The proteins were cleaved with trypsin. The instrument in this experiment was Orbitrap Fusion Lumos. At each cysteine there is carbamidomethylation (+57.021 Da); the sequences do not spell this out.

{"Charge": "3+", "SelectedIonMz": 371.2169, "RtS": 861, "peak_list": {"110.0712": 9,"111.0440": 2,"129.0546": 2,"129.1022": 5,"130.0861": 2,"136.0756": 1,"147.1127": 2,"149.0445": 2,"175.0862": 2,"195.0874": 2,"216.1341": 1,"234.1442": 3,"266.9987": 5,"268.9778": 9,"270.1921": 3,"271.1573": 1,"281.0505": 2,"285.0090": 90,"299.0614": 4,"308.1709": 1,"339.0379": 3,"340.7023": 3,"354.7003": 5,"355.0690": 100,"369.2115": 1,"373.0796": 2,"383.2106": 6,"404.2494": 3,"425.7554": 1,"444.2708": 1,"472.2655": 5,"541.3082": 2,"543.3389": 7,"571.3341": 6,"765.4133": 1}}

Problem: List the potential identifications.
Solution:
- RLW[Oxidation]VHGLSK | probable

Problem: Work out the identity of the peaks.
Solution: 110.0712 = immonium H, 543.3389 = a4+, 571.3341 = b4+, 383.2106 = b6++, 354.7003 = b5++, 129.1022 = y1-H2O+, 472.2655 = b3+, 234.1442 = y2+, 270.1921 = b2+, 404.2494 = y4+, 130.0861 = y1-NH3+, 147.1127 = y1+, 541.3082 = y5+, 271.1573 = y5++, 765.4133 = b6+, 444.2708 = a3+, 216.1341 = y2-H2O+

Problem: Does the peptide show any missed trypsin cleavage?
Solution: Cleavage was missed after R1, for a total of 1.

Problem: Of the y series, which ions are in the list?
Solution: y1, y2, y4 and y5.

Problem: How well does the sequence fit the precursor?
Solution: The theoretical value, m/z 371.2172, yields a relative error of -0.8 ppm.